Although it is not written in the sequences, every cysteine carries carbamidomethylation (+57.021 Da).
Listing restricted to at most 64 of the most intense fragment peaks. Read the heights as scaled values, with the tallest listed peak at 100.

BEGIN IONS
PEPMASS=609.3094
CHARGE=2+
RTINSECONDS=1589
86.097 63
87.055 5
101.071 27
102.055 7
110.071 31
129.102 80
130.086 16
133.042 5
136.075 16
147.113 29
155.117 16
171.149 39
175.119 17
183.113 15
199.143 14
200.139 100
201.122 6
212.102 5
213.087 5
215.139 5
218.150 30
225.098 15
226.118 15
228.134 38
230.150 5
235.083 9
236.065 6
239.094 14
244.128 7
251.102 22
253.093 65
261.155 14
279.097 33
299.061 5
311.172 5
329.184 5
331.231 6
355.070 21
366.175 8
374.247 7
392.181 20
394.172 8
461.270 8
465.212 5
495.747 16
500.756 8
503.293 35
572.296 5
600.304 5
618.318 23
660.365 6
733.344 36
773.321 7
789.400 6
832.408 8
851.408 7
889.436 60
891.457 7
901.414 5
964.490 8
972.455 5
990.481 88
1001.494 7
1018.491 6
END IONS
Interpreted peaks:
147.11 → y1
218.15 → y2
374.25 → y3
503.29 → y4
618.32 → y5
733.34 → y6
832.41 → y7
889.44 → y8
990.48 → y9
495.75 → y9++
228.13 → b2
329.18 → b3
600.30 → b6
129.10 → y1-H2O
130.09 → y1-NH3
201.12 → y2-NH3
311.17 → b3-H2O
87.06 → a1
200.14 → a2
215.14 → int. LT
86.10 → imm(L/I)
102.06 → imm(E)
Shortlist:
1. NLTGVDDERAK, secure
Elemental formula: C49H84N16O20
Precursor error: -0.4 ppm
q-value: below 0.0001
Protein: SHP1 (MEDL_49319, A0A8S3TZW6)
Position in protein: 12-22
Order not shown by the fragments: N1-L2

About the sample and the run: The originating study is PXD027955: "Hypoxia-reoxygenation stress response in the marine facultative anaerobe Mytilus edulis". Organism of origin: Mytilus edulis. Conditions of this sample: material: digestive gland mitochondria; extract: phosphoprotein enrichment; treatment: hypoxia-reoxygenation (10 min anoxia, 15 min reoxygenation). The digesting enzyme was trypsin. The peptides were measured on Q Exactive.